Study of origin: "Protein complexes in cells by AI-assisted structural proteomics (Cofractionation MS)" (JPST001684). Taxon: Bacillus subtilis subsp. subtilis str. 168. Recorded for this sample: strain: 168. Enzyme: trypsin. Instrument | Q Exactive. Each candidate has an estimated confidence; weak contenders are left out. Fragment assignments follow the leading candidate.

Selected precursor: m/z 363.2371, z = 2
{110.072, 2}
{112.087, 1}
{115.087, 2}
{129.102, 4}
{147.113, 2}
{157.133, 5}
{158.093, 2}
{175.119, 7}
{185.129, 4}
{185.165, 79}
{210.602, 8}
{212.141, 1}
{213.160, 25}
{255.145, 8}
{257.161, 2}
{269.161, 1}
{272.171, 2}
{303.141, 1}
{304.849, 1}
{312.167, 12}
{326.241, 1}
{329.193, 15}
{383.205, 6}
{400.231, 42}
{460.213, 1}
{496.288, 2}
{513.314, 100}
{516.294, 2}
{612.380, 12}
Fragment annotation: {"y1": 175.119, "y2": 272.171, "y3": 329.193, "y4": 400.231, "y5": 513.314, "y5^2+": 257.161, "y6": 612.380, "b2": 213.160, "b3": 326.241, "y1-17": 158.093, "y2-17": 255.145, "y3-17": 312.167, "y4-17": 383.205, "y5-17": 496.288, "a2": 185.165, "int IA-28": 157.133, "int IA": 185.129, "R-17 immonium": 112.087}
ID: LVIAGPR
Estimated probability: 0.99
Precursor mass error: +0.1 ppm | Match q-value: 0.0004 | Precursor neutral mass: 724.460 Da